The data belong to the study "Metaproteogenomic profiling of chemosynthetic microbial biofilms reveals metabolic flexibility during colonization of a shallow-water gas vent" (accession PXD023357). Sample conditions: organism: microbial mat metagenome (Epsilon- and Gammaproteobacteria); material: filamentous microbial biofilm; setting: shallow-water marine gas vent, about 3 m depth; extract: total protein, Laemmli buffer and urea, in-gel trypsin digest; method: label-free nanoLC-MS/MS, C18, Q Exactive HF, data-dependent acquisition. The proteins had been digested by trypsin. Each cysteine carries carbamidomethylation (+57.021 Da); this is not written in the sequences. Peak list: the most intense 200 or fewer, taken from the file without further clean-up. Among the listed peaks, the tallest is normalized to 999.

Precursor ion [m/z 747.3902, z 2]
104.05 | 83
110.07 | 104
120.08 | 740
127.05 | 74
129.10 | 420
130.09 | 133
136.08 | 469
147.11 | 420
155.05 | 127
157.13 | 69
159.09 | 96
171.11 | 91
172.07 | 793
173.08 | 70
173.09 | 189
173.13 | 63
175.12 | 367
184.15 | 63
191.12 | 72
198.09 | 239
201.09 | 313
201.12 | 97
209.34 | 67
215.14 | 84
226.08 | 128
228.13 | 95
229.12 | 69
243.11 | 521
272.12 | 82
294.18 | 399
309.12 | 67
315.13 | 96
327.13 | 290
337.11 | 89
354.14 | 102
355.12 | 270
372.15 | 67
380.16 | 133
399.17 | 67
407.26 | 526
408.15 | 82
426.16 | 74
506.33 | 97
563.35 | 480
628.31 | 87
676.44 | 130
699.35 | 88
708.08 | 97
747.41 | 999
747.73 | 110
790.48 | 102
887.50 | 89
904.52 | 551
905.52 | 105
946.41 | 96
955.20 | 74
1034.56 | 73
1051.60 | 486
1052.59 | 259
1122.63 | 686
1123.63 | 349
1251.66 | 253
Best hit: GNAEAFNNLGVLFK - 99%
PTMs: none; Formula: C68H104N18O20; Bond coverage: 12 of 13; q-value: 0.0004
Annotated peaks: [(147.11, "y1"), (294.18, "y2"), (407.26, "y3"), (506.33, "y4"), (563.35, "y5"), (676.44, "y6"), (790.48, "y7"), (904.52, "y8"), (1051.60, "y9"), (1122.63, "y10"), (1251.66, "y11"), (172.07, "b2"), (243.11, "b3"), (372.15, "b4"), (129.10, "y1-H2O"), (130.09, "y1-NH3"), (887.50, "y8-NH3"), (1034.56, "y9-NH3"), (155.05, "b2-NH3"), (226.08, "b3-NH3"), (354.14, "b4-H2O"), (355.12, "b4-NH3"), (426.16, "b5-NH3"), (171.11, "internal LG"), (173.09, "internal AE-CO"), (201.09, "internal AE"), (228.13, "internal NL"), (272.12, "internal AEA"), (315.13, "internal NAE"), (120.08, "imm F"), (173.08, "b2 iso1"), (905.52, "y8 iso1"), (1052.59, "y9 iso1"), (1123.63, "y10 iso1")]